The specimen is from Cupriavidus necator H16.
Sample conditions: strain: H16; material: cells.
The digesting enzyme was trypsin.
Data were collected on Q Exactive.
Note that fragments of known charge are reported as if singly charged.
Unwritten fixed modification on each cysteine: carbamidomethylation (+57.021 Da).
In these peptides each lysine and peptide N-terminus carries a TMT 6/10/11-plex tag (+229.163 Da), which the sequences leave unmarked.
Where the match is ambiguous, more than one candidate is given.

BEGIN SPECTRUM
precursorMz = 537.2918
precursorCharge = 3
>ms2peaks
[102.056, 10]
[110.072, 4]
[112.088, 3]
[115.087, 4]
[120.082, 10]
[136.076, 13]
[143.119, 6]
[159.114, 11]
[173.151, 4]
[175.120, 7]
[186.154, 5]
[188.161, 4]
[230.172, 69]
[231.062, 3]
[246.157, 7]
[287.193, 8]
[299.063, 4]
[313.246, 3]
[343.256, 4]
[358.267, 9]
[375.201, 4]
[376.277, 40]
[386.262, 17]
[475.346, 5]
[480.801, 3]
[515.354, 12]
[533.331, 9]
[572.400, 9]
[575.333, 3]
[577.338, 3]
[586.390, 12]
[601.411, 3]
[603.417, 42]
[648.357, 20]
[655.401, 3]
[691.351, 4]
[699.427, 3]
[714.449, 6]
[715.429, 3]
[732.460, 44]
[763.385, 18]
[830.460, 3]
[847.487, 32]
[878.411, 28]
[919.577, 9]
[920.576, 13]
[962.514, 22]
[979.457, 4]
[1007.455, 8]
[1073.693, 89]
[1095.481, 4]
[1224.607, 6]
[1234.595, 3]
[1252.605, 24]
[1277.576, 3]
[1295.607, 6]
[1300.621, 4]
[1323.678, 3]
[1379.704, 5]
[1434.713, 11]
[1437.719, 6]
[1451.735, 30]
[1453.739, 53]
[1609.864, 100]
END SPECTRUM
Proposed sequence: GVFDDDEARK, firm, 99%
Modified residues: only the fixed ones
Calculated mass: 1608.8513 Da
Error: +1.4 ppm
Bonds covered: 8 of 9
Protein match: Cell division coordinator CpoB (cpoB, Q0K7W7)
Position in protein: 28-37
Residues whose order the peaks leave open: A8-R9
Peak assignments: 102.056 (E immonium) | 112.088 (R-NH3 immonium) | 120.082 (F immonium) | 230.172 (whole tag) | 287.193 (b1) | 358.267 (a2) | 376.277 (y1) | 386.262 (b2) | 515.354 (y2-NH3) | 533.331 (b3) | 586.390 (y3-NH3) | 603.417 (y3) | 648.357 (b4) | 714.449 (y4-H2O) | 715.429 (y4-NH3) | 732.460 (y4) | 763.385 (b5) | 830.460 (y5-NH3) | 847.487 (y5) | 878.411 (b6) | 962.514 (y6) | 979.457 (a7) | 1007.455 (b7) | 1224.607 (y8) | 1234.595 (b9) | 1323.678 (y9) | 1609.864 (parent)